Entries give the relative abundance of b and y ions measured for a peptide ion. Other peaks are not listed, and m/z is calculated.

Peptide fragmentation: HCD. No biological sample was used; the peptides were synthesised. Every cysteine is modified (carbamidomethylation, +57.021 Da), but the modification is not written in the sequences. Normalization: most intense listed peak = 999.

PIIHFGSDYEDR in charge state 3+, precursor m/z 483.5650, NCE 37
175.119	859	y1
211.144	400	b2
231.147	150	b4++
290.146	579	y2
304.681	40	b5++
324.228	140	b3
333.192	40	b6++
419.188	340	y3
434.222	60	b8++
461.287	320	b4
563.233	290	y9++
582.252	899	y4
608.355	20	b5
665.377	20	b6
697.279	250	y5
784.311	280	y6
841.332	999	y7
867.436	60	b8
988.401	849	y8
1125.460	90	y9

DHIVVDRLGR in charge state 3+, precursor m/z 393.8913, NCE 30
175.119	30	y1
232.140	20	y2
251.166	210	y4++
253.093	490	b2
308.680	20	y5++
345.224	50	y3
358.214	80	y6++
366.177	70	b3
407.748	629	y7++
464.290	999	y8++
715.421	10	y6

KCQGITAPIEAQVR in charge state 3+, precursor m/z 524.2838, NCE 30
175.119	90	y1
274.187	40	y2
289.133	20	b2
294.152	10	b5++
344.676	80	b6++
358.208	10	y6++
380.195	30	b7++
402.246	70	y3
406.735	789	y7++
417.191	20	b3
428.721	20	b8++
442.253	50	y8++
473.283	340	y4
474.213	100	b4
585.303	30	b11++
587.297	140	b5
602.326	999	y5
688.345	180	b6
715.410	390	y6
759.382	480	b7
812.462	829	y7
883.500	50	y8
969.519	20	b9
984.547	30	y9

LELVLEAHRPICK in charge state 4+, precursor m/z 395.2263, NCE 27
147.113	40	y1
243.134	260	b2
270.818	20	y6+++
294.497	30	y7+++
307.143	70	y2
337.194	20	y5++
356.218	70	b3
375.206	40	y9+++
405.724	130	y6++
408.229	40	y10+++
441.242	300	y7++
445.924	20	y11+++
455.286	30	b4
505.764	370	y8++
517.280	70	y4
562.306	999	y9++
611.840	410	y10++
668.382	20	y11++
673.381	50	y5
810.440	40	y6
881.477	50	y7
1010.520	30	y8

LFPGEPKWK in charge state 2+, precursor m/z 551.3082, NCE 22
261.160	140	b2
421.232	999	y7++
494.766	40	y8++
558.340	20	y4
744.404	10	y6
841.457	290	y7